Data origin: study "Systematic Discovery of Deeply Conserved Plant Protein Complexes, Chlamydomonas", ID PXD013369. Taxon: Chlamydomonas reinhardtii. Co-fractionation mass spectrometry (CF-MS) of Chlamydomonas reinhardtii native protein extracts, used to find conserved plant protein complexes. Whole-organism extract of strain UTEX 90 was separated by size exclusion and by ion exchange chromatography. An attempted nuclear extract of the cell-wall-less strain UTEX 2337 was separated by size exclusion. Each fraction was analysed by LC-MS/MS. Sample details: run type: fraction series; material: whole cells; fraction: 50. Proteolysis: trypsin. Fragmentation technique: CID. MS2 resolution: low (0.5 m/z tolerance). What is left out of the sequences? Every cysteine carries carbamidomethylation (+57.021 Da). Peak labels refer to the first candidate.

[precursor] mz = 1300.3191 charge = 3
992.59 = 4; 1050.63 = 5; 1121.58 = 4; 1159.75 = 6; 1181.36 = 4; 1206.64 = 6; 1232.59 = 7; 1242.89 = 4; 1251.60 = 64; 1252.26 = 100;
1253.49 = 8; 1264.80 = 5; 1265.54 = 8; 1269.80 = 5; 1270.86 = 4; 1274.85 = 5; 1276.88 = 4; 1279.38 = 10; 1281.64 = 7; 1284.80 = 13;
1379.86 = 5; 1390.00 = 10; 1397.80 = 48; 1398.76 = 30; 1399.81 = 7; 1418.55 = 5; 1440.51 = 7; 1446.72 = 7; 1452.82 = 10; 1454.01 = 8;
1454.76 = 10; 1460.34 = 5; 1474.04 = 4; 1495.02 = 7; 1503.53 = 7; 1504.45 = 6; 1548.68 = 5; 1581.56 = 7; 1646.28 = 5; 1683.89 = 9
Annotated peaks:
1050.63,y9+
1452.82,y13+
1159.75,y21++
1251.60,y23++ +PS
1390.00,y25++ +YL
992.59,b10+
1121.58,b11+ +E
1284.80,b12+ +Y
1397.80,b13+ +L
1379.86,b13-H2O+
1398.76,b13+ M+1
1454.01,y13+ M+1
Best candidate: GVQPLLDAVVEYLPSPLDIEAVQGVDMNDAEVSM[Oxidation]IR (low, 60%); or GVQPLLDAVVEYLPSPLDIEAVQGVDM[Oxidation]NDAEVSMIR (very low, 30%)
The doubt is over which residue is modified.
Source protein: Elongation factor G, chloroplastic (CHLRE_02g076250v5, A0A2K3E076)
Position in protein: 345-380